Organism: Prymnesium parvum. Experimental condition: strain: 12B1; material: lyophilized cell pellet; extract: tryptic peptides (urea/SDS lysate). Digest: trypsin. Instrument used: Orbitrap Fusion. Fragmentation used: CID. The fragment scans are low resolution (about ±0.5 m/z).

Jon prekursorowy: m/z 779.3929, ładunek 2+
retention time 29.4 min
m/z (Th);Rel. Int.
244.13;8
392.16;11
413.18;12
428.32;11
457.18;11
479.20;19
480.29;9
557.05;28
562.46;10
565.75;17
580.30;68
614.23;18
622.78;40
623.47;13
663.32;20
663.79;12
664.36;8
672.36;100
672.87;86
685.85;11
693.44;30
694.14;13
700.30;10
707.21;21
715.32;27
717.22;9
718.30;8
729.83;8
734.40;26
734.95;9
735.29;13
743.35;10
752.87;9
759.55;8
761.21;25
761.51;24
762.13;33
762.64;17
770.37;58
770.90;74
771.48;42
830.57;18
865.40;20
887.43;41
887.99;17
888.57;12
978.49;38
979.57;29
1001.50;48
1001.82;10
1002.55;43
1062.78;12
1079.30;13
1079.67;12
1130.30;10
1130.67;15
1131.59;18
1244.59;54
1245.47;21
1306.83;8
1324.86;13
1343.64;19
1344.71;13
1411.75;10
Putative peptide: TIVNENGHLTSSASK
Assignment confidence: confident, 99%
Mods: none | Formula: C64H108N20O25 | Precursor mass error: -5.3 ppm | Share of listed intensity explained: 47% | Protein's organism: Prymnesium parvum | Observed mass: 1556.771 Da
Marked peaks:
- y13²⁺, 672.36
- y6, 580.30
- p-H2O²⁺, 770.37
- y12, 1244.59
- y10, 1001.50
- y9, 887.43
- y12²⁺, 622.78
- b9, 978.49
- y7, 693.44
- b9 isotope, 979.57
- y12 isotope, 1245.47
- b8, 865.40
- y5, 479.20
- y13, 1343.64
- y8, 830.57
- y11²⁺, 565.75
- y11, 1130.67
- y13 isotope, 1344.71
- b10, 1079.67
- b4, 428.32
- y4, 392.16
- b14, 1411.75